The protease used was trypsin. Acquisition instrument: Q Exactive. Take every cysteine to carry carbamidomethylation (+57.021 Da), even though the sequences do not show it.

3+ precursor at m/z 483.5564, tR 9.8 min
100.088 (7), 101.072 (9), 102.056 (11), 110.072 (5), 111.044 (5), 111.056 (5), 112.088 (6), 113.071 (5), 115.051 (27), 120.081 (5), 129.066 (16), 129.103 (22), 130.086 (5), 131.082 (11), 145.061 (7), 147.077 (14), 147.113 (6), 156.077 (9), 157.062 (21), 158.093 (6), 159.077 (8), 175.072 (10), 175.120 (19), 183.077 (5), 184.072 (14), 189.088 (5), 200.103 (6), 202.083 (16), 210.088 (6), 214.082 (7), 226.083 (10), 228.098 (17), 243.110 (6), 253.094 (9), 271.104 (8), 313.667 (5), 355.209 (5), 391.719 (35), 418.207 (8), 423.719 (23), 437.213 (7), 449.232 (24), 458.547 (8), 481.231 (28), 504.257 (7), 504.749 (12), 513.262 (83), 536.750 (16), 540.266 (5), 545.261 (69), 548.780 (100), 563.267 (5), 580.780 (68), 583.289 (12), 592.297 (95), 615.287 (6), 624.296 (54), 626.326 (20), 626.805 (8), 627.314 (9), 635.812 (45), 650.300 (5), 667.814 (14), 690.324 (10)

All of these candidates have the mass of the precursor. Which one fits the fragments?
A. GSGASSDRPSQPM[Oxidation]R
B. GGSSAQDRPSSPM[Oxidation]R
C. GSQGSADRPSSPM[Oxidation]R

The answer is B.

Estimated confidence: very strong
What each peak is: Q immonium (101.072), R-NH3 immonium (112.088), b2 (115.051), y1-NH3 (158.093), y1 (175.120), b3-H2O (184.072), b3 (202.083), b4-H2O (271.104), y3-CH4SO (355.209), y7-CH4SO++ (391.719), y7++ (423.719), y8-CH4SO++ (449.232), y8++ (481.231), y9-CH4SO++ (513.262), y9-NH3++ (536.750), y9++ (545.261), y10-CH4SO++ (548.780), y10++ (580.780), y11-CH4SO++ (592.297), y11-H2O++ (615.287), y11++ (624.296), y6-CH4SO (626.326), y12-CH4SO++ (635.812), y12++ (667.814), y6 (690.324)